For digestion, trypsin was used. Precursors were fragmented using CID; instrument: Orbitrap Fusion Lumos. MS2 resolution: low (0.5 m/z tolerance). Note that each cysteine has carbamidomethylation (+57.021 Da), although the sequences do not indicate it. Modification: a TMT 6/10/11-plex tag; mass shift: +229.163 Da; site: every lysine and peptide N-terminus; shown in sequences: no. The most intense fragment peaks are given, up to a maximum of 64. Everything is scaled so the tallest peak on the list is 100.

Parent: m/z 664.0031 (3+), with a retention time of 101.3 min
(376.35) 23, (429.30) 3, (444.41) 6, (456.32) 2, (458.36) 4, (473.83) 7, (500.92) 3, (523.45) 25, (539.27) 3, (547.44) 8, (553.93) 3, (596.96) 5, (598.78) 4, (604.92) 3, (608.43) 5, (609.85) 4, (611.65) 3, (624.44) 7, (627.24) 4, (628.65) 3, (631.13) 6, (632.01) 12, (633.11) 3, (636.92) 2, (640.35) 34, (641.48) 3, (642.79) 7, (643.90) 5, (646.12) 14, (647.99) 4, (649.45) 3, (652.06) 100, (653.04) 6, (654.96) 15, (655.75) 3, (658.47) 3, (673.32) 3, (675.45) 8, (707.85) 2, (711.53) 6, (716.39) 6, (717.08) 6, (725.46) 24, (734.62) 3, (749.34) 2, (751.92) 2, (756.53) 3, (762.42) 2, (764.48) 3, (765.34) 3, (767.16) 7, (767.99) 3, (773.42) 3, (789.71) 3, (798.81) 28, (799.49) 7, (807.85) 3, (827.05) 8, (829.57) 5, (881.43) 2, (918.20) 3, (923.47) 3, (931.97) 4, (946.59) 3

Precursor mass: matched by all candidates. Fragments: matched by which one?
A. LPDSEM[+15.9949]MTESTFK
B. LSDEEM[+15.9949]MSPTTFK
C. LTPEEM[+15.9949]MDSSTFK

C
The b and y ion matches total 7 for A, 5 for B and 10 for C.

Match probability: 0.95
Competing matches: LTPEEMM[+15.9949]DSSTFK (0.05)
What each peak is for the first candidate:
  652.06 y(9)-18^2+
  640.35 b(9)^2+
  798.81 b(12)-18^2+
  523.45 y(2)
  725.46 y(10)^2+ or b(11)-18^2+
  376.35 y(1)
  624.44 y(3)
  799.49 b(5)
  444.41 b(2)
  711.53 y(4)
  946.59 b(6)